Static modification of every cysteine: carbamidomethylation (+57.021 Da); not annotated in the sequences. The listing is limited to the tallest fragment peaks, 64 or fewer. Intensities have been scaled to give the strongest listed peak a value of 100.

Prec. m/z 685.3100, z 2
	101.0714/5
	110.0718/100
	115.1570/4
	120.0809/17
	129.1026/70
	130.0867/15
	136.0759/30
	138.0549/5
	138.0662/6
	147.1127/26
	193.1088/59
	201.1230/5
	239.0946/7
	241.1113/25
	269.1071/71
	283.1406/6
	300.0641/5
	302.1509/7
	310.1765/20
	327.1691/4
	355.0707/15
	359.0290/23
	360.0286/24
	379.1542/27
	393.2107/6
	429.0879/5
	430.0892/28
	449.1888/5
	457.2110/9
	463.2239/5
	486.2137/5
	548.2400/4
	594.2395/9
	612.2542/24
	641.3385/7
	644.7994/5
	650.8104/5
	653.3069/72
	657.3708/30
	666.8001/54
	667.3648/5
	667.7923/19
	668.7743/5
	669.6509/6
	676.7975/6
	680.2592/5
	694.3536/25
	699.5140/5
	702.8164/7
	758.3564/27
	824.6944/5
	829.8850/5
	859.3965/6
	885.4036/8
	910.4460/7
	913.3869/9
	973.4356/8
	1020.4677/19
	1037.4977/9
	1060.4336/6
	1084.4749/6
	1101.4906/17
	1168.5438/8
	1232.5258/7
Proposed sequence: HMQNTPGFM[+15.9949]YK - very strong, 99%
Modified residues: oxidation on M9; Chemical formula: C60H88N16O17S2; Matched intensity: 62%; Cleavages seen: 8 of 10; Source protein: ATP-dependent RNA helicase DDX18 (DDX18, Q9NVP1); Residues: 315-325; Precursor neutral mass: 1368.605 Da; Order not fixed by the main ion series: P6-F8
Ion assignments: 101.0714 (imm Q); 110.0718 (imm H); 120.0809 (imm F); 129.1026 (y1-H2O); 130.0867 (y1-NH3); 136.0759 (imm Y); 147.1127 (y1); 241.1113 (a2); 269.1071 (b2); 302.1509 (PGF internal); 310.1765 (y2); 379.1542 (b3-H2O); 393.2107 (y3-CH4SO); 457.2110 (y3); 594.2395 (b5-H2O); 612.2542 (b5); 653.3069 (precursor-CH4SO++); 676.7975 (precursor-NH3++); 694.3536 (y6-CH4SO); 758.3564 (y6); 859.3965 (y7); 885.4036 (a8); 913.3869 (b8); 973.4356 (y8); 1037.4977 (y9-CH4SO); 1060.4336 (b9); 1084.4749 (y9-NH3); 1101.4906 (y9); 1168.5438 (y10-CH4SO); 1232.5258 (y10)

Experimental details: Species sampled: Homo sapiens. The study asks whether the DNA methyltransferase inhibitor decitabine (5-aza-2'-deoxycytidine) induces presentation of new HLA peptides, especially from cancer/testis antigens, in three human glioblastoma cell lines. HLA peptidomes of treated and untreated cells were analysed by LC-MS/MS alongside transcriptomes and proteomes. Experimental condition: material: glioblastoma cell line cells. Fragmented using HCD.